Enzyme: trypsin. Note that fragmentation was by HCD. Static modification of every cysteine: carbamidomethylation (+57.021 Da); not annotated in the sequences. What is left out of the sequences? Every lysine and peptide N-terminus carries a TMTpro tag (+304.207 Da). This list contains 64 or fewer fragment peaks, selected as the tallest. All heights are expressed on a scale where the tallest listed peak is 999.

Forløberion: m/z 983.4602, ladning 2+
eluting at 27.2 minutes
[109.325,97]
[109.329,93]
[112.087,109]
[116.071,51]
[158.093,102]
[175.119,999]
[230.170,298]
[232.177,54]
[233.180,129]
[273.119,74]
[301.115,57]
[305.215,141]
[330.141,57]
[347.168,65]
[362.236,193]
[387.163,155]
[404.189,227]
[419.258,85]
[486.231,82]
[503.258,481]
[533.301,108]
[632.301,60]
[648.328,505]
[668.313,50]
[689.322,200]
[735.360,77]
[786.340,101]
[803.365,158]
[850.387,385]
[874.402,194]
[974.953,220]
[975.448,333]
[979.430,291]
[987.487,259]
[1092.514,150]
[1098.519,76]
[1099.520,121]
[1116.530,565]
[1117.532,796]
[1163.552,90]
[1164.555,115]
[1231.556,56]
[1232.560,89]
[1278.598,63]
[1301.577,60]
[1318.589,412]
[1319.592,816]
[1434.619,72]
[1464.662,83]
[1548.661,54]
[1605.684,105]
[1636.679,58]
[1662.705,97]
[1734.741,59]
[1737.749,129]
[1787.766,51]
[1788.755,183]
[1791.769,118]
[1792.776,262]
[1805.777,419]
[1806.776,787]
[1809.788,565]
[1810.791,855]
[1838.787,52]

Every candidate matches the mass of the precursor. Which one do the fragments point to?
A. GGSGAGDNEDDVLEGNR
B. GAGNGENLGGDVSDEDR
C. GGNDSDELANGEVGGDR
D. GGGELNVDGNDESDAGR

Candidate C, GGNDSDELANGEVGGDR.

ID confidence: 99%
Fragment ions:
* 112.087 = immonium R-NH3
* 158.093 = y1-NH3
* 175.119 = y1
* 273.119 = y2-NH3
* 301.115 = internal NGE
* 305.215 = cleaved tag
* 330.141 = y3-NH3
* 347.168 = y3
* 362.236 = b1
* 387.163 = y4-NH3
* 404.189 = y4
* 419.258 = b2
* 486.231 = y5-NH3
* 503.258 = y5
* 533.301 = b3
* 632.301 = y6
* 648.328 = b4
* 689.322 = y7
* 735.360 = b5
* 786.340 = y8-NH3
* 803.365 = y8
* 850.387 = b6
* 874.402 = y9
* 974.953 = precursor-NH3++
* 975.448 = precursor-NH3++ M+1
* 979.430 = b7
* 987.487 = y10
* 1092.514 = b8
* 1098.519 = y11-H2O
* 1116.530 = y11
* 1163.552 = b9
* 1164.555 = b9 M+1
* 1231.556 = y12
* 1318.589 = y13